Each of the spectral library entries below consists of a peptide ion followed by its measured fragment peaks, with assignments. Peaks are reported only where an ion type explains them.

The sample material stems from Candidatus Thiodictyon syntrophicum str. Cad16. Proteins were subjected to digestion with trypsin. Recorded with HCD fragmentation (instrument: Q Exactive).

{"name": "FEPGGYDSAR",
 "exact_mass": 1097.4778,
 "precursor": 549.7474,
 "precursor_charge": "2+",
 "ions": [[120.081, 410, "immonium F"], [127.087, 28, "internal-PG-CO"], [136.076, 19, "immonium Y"], [155.082, 116, "internal-PG"], [158.092, 31, "y1-NH3"], [175.119, 55, "y1"], [212.103, 28, "internal-PGG"], [249.123, 440, "a2"], [277.118, 145, "b2"], [333.188, 291, "y3"], [411.691, 999, "y8^2+"], [448.215, 112, "y4"], [490.193, 45, "internal-PGGYD"], [611.279, 47, "y5"], [668.300, 259, "y6"], [725.321, 703, "y7"], [805.347, 29, "y8-NH3"], [822.375, 779, "y8"]]}
P(correct): 99%

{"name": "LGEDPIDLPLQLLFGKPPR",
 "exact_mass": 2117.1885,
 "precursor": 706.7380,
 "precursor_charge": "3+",
 "ions": [[120.081, 108, "immonium F"], [143.118, 96, "a2"], [171.112, 543, "b2"], [183.149, 434, "internal-PI-CO"], [187.071, 116, "internal-GE"], [211.144, 168, "internal-PI"], [229.118, 111, "internal-ID"], [245.076, 95, "internal-ED"], [302.098, 380, "internal-GED"], [326.171, 797, "internal-DPI"], [339.202, 195, "internal-PLQ"], [369.224, 805, "y3"], [415.182, 616, "b4"], [439.254, 229, "internal-PIDL"], [554.340, 401, "y5"], [565.372, 133, "internal-PLQLL"], [633.390, 528, "y11^2+"], [689.931, 172, "y12^2+"], [690.433, 196, "y12^2+ isotope"], [701.409, 458, "y6"], [814.494, 191, "y7"], [852.509, 219, "y15^2+"], [927.577, 191, "y8"], [1265.771, 999, "y11"]]}
P(correct): 99%

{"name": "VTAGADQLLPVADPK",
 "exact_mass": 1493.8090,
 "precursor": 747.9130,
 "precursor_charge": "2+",
 "ions": [[129.066, 31, "internal-AG"], [129.102, 56, "y1-H2O"], [147.113, 50, "y1"], [155.081, 37, "internal-TA-H2O"], [169.134, 30, "internal-PV-CO"], [173.092, 46, "internal-TA"], [173.128, 137, "a2"], [183.113, 264, "b2-H2O"], [197.128, 46, "internal-PV"], [200.103, 53, "internal-AGA"], [201.123, 57, "b2"], [226.154, 63, "y2-H2O"], [230.113, 32, "internal-TAG"], [244.092, 138, "internal-DQ"], [244.165, 561, "y2"], [254.150, 155, "b3-H2O"], [268.164, 28, "internal-PVA"], [301.151, 35, "internal-TAGA"], [315.130, 67, "internal-ADQ"], [329.182, 67, "b4"], [357.176, 30, "internal-DQL"], [359.192, 56, "y3"], [383.192, 430, "internal-PVAD"], [430.230, 68, "y4"], [626.351, 999, "y6"], [738.380, 38, "b8-H2O"], [739.435, 409, "y7"], [852.514, 200, "y8"], [963.555, 58, "y9-NH3"], [980.580, 114, "y9"], [1095.606, 182, "y10"], [1223.666, 192, "y12"], [1294.702, 122, "y13"]]}
P(correct): 99%

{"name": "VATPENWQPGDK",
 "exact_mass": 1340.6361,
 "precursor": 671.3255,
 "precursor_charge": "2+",
 "ions": [[129.103, 29, "y1-H2O"], [130.086, 39, "y1-NH3"], [143.118, 195, "a2"], [147.113, 57, "y1"], [171.113, 427, "b2"], [173.092, 53, "internal-AT"], [181.097, 36, "internal-TP-H2O"], [199.108, 120, "internal-TP"], [227.103, 141, "internal-PE"], [270.109, 66, "internal-PGD"], [272.160, 128, "b3"], [301.128, 34, "internal-NW"], [341.146, 144, "internal-PEN"], [398.202, 51, "y4-H2O"], [416.214, 999, "y4"], [429.188, 38, "internal-NWQ"], [526.262, 72, "y5-H2O"], [527.247, 61, "y5-NH3"], [535.749, 575, "y9^2+"], [544.274, 33, "y5"], [577.268, 60, "y10-H2O^2+"], [586.271, 153, "y10^2+"], [586.776, 167, "y10^2+ isotope"], [655.283, 156, "internal-PENWQ"], [730.356, 46, "y6"], [844.396, 248, "y7"], [973.438, 190, "y8"], [1070.492, 542, "y9"], [1171.528, 46, "y10"]]}
P(correct): 99%